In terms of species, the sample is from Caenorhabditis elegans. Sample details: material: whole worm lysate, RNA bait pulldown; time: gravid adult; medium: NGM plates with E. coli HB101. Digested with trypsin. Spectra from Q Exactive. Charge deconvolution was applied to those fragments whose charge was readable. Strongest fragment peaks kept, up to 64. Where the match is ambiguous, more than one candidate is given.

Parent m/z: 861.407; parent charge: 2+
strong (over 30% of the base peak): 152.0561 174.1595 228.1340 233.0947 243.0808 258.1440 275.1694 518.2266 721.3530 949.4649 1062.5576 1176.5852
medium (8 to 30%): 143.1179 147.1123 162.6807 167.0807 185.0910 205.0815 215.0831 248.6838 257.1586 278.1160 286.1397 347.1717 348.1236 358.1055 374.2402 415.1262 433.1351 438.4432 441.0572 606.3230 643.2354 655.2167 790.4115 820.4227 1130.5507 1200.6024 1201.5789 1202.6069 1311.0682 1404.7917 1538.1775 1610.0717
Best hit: EMDGLNLEVDTMVQK
How sure: 99%
Elemental formula: C71H120N18O27S2
Theoretical neutral mass: 1720.8012 Da
Explained intensity: 55%
Bond coverage: 10 of 14
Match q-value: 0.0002
Organism: Caenorhabditis elegans
Identified fragments: [(147.1123, "y1"), (228.1340, "LN internal"), (233.0947, "a2"), (243.0808, "b2-H2O"), (257.1586, "y2-H2O"), (258.1440, "y2-NH3"), (275.1694, "y2"), (286.1397, "DGL internal"), (348.1236, "a3"), (358.1055, "b3-H2O"), (374.2402, "y3"), (415.1262, "b4-H2O"), (433.1351, "b4"), (606.3230, "y5"), (643.2354, "b6-NH3"), (721.3530, "y6"), (820.4227, "y7"), (949.4649, "y8"), (1062.5576, "y9"), (1176.5852, "y10")]